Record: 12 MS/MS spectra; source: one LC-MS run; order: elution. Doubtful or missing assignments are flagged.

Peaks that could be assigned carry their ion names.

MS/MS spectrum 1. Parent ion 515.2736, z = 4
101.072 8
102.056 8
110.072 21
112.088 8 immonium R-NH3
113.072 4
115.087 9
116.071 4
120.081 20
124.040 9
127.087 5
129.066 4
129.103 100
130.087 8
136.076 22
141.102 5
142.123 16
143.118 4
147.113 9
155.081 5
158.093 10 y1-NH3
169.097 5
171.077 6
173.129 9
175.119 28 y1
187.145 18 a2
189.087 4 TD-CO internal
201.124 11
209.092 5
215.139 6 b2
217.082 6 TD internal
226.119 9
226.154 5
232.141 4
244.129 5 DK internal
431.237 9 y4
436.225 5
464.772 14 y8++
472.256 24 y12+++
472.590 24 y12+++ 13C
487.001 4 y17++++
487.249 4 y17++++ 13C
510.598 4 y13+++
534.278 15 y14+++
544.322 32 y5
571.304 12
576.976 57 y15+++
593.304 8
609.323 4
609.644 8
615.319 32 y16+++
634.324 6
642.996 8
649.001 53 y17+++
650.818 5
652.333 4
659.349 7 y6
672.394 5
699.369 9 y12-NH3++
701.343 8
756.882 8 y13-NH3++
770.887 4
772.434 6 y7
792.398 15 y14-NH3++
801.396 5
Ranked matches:
#1 ITDKADTNRDRIDIANAR | 0.99

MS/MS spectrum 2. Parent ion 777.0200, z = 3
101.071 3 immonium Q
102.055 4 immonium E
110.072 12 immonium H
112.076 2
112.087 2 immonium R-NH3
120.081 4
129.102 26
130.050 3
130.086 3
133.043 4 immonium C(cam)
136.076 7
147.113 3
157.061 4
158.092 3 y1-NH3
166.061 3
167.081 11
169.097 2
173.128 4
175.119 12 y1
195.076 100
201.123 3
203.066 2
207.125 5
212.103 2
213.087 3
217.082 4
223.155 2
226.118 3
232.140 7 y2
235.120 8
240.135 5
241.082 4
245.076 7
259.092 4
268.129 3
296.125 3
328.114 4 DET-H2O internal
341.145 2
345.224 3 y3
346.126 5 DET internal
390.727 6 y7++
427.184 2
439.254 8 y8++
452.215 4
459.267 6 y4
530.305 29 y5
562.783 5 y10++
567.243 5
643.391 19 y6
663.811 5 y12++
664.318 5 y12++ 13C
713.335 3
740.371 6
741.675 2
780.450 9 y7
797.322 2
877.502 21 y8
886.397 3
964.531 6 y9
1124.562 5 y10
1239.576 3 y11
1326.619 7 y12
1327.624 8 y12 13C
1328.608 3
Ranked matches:
#1 [Acetyl]-QMEKDETVSDC[Carbamidomethyl]SPHIANIGR | 0.99

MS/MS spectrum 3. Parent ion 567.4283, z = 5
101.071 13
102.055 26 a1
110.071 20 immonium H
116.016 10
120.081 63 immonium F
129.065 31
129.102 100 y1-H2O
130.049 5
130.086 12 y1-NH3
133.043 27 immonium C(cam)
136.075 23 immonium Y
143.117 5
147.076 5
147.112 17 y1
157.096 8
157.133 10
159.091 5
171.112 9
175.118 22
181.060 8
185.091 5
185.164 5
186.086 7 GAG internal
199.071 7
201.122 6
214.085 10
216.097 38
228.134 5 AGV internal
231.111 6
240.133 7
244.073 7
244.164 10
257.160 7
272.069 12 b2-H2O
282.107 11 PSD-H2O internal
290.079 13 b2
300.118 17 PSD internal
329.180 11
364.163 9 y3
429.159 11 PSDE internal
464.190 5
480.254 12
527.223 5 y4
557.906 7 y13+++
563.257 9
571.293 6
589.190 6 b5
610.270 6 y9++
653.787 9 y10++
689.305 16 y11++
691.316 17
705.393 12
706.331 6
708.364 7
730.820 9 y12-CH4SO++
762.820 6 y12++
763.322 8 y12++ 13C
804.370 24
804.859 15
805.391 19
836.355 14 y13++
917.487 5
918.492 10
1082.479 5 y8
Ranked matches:
#1 EC[Carbamidomethyl]PSDEC[Carbamidomethyl]GAGVFM[Oxidation]ASHFDRHYC[Carbamidomethyl]GK | 0.90

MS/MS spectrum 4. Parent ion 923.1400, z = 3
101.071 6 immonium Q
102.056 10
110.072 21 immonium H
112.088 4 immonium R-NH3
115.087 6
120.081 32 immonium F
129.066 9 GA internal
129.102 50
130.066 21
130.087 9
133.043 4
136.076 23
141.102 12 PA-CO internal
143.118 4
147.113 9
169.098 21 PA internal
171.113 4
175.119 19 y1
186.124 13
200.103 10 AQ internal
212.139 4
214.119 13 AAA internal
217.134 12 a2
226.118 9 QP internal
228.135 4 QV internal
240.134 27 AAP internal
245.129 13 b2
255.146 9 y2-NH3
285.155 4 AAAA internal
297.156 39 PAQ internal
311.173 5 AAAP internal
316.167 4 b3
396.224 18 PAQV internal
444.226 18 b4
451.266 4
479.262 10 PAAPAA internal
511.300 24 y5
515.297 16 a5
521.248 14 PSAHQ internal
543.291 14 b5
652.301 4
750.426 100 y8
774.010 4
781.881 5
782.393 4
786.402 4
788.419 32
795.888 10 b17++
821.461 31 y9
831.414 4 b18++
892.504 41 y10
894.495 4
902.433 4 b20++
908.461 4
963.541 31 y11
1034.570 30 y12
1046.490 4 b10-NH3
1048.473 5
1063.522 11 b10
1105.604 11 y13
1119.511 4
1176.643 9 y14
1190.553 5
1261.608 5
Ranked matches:
#1 FPAQVPSAHQPSASGGAAAAAAAPAAPAAPR via the M+1 peak | 0.90

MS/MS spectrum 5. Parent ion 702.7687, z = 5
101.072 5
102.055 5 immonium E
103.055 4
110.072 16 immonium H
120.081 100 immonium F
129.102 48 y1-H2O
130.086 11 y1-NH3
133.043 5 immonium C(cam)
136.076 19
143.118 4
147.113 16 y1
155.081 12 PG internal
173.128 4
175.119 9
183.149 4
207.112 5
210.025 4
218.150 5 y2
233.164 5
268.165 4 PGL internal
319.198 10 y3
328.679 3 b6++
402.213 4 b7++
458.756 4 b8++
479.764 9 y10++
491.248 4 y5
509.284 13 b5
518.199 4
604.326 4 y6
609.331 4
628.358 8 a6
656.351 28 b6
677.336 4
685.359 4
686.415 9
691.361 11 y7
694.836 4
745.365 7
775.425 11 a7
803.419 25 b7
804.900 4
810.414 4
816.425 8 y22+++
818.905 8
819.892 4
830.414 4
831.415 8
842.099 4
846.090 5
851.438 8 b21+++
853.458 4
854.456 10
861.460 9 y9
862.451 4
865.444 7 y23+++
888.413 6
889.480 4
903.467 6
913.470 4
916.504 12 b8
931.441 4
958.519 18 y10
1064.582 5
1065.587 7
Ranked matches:
#1 RPPSAFFLFC[Carbamidomethyl]SEHRPKIKSEHPGLSIGDTAK | 0.90

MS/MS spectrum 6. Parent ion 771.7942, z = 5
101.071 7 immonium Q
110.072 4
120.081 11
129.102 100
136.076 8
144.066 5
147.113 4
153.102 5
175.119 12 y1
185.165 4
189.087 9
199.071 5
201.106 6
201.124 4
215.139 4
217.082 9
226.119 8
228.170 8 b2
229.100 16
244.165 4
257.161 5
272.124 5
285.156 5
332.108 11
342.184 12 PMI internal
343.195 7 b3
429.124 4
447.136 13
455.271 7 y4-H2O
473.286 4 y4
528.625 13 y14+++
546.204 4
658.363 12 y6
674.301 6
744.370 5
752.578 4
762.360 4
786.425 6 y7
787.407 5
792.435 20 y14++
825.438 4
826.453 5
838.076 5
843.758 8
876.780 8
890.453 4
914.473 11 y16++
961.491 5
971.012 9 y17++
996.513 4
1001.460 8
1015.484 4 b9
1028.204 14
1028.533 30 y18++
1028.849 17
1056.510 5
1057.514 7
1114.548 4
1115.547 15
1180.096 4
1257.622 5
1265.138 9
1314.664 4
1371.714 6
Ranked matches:
#1 VKDTEDVPMILVGNKC[Carbamidomethyl]DLEDERVVGKEQGQNLAR | 0.90

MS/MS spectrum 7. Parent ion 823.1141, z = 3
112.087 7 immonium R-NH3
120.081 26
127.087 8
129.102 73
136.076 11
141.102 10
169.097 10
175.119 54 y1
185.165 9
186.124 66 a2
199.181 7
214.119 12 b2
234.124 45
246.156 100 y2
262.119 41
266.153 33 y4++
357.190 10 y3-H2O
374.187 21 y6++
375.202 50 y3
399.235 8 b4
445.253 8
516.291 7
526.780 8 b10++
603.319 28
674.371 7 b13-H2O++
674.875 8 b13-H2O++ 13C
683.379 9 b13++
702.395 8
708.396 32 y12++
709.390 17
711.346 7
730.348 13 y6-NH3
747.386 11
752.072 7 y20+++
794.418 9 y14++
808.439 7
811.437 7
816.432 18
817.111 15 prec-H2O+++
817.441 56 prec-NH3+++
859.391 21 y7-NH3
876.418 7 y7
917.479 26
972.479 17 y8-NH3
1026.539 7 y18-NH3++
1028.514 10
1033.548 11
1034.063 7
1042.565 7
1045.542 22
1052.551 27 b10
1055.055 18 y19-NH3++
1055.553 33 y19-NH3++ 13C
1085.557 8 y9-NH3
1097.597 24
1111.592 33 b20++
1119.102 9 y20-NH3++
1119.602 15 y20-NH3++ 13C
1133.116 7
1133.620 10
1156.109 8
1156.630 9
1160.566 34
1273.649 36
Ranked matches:
#1 NVKGPVREGDVLTLLESEREAR | 0.99

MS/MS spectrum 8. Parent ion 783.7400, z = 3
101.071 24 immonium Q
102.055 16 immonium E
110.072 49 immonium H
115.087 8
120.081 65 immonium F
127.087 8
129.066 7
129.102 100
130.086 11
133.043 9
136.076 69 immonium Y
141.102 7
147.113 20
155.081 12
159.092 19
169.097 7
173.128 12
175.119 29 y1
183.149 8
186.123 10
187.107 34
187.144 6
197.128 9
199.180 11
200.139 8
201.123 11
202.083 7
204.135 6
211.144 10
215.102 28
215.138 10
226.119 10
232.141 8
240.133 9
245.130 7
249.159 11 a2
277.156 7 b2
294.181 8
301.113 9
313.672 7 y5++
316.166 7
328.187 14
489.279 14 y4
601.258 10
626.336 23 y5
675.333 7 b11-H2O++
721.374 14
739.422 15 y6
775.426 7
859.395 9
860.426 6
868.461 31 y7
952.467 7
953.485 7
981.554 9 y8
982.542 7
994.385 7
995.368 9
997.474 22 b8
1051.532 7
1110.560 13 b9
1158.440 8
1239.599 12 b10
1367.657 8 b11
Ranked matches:
#1 YLNRFSSELEQIELHNSIR via the M+1 peak | 0.90

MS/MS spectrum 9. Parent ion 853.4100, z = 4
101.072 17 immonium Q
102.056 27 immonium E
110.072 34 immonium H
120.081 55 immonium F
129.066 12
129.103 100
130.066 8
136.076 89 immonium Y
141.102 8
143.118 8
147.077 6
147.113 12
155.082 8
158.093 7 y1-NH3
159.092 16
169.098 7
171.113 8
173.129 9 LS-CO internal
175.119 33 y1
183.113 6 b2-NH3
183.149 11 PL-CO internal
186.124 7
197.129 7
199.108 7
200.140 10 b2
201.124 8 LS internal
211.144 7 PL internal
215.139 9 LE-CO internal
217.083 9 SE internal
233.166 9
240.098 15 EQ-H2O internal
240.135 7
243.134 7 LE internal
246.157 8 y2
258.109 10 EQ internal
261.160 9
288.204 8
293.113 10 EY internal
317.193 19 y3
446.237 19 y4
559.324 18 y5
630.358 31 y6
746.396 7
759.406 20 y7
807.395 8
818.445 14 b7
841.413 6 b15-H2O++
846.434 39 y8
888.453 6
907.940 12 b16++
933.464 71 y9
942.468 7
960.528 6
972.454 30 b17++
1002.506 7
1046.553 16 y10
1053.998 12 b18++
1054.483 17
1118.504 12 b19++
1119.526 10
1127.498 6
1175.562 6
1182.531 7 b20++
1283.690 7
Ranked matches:
#1 KAKVDEFPLC[Carbamidomethyl]GHMVSDEYEQLSSEALEAAR via the M+1 peak | 0.90

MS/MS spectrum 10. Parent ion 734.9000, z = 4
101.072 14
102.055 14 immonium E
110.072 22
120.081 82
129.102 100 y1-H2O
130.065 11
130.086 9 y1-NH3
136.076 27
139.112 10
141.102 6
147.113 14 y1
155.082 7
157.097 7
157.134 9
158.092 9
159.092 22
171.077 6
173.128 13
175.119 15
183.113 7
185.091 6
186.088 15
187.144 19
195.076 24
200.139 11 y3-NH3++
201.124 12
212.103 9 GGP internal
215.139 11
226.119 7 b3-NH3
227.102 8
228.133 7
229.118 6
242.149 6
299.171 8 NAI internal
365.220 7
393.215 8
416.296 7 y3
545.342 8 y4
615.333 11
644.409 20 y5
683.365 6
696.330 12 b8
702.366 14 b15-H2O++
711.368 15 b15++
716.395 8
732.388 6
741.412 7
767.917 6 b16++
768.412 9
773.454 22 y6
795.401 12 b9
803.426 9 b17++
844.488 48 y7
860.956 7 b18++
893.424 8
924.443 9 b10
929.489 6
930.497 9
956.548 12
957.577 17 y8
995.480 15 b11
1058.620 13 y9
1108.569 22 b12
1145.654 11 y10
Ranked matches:
#1 KGGPSPGDVEAIKNAIAN[Deamidated]ASTLAEVERLK | 0.65
#2 KGGPSPGDVEAIKNAIANASTLAEVERLK via the M+1 peak | 0.30

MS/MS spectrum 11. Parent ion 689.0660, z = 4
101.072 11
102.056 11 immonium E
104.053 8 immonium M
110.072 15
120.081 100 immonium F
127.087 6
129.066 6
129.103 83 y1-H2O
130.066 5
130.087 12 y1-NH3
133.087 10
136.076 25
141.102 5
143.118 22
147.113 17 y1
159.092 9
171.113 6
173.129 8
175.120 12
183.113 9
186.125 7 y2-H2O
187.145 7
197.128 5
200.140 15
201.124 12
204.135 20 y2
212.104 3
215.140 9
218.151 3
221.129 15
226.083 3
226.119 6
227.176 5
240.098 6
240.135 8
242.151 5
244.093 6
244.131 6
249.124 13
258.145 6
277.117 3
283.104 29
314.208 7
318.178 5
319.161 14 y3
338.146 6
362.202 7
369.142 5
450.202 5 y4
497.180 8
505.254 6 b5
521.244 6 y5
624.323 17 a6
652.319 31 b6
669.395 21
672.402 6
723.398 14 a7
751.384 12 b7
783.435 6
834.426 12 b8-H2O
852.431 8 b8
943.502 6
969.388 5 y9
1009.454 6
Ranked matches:
#1 SRGFGFVTFENIDDAKDAMMAMN[Deamidated]GK | 0.90

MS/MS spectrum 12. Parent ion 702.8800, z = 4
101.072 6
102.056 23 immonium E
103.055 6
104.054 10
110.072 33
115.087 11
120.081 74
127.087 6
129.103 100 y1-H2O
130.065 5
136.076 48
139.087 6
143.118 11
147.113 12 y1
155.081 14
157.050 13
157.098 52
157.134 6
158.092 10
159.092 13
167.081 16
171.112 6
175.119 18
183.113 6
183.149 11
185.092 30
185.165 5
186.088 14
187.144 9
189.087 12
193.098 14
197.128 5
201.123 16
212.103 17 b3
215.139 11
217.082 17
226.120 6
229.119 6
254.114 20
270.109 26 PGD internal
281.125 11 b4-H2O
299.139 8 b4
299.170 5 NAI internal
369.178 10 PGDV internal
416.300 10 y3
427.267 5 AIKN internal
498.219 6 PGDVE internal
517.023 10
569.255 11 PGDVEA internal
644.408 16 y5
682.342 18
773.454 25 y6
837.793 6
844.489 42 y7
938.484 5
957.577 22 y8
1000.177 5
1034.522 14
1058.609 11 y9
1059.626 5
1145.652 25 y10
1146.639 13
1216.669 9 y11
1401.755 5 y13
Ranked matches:
#1 GGPSPGDVEAIKNAIANASTLAEVERLK via the M+1 peak | 0.90

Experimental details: Sample origin: Homo sapiens. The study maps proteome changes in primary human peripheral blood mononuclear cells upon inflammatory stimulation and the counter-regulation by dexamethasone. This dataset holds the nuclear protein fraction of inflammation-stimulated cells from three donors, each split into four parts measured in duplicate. Sample conditions: material: peripheral blood mononuclear cells; treatment: inflammatory stimulation; extract: nuclear proteins; method: Q Exactive LC-MS/MS. Proteolysis was carried out with trypsin. Fragmentation method: HCD.